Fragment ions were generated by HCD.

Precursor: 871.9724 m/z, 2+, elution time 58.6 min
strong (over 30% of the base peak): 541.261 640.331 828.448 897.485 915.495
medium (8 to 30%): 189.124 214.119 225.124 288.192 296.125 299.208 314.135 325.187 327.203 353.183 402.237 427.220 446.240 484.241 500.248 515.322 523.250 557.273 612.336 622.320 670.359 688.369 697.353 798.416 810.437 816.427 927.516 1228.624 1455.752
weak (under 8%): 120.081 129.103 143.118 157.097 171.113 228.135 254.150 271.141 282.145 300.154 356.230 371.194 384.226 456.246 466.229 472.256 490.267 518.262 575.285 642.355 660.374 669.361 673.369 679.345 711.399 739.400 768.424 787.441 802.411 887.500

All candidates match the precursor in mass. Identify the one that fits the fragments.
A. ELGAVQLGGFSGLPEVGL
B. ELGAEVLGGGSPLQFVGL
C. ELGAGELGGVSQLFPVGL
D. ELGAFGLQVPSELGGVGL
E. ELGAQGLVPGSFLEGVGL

D, that is, ELGAFGLQVPSELGGVGL.

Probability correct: 99%
Annotation: [(828.448, "y9"), (915.495, "b9"), (541.261, "internal PSELGG"), (897.485, "b9-18"), (557.273, "b6-18"), (816.427, "b8"), (189.124, "y2"), (670.359, "b7-18"), (353.183, "b4-18"), (927.516, "y10"), (427.220, "internal PSEL"), (688.369, "b7"), (484.241, "internal PSELG"), (314.135, "internal PSE"), (810.437, "y9-18"), (500.248, "b5-18"), (1455.752, "b15"), (1228.624, "b12"), (515.322, "y6"), (798.416, "b8-18"), (402.237, "y5"), (446.240, "internal FGLQ"), (214.119, "internal GGV"), (296.125, "internal PSE-18"), (288.192, "y3"), (325.187, "internal QVP"), (327.203, "y4-18"), (225.124, "b2-18"), (157.097, "internal GV"), (518.262, "b5"), (228.135, "internal QV"), (371.194, "b4"), (271.141, "internal GGVG"), (129.103, "internal GV-28"), (575.285, "b6"), (120.081, "imm(F)"), (171.113, "y2-18"), (282.145, "b3-18"), (887.500, "a9"), (660.374, "a7"), (300.154, "b3"), (490.267, "a5")]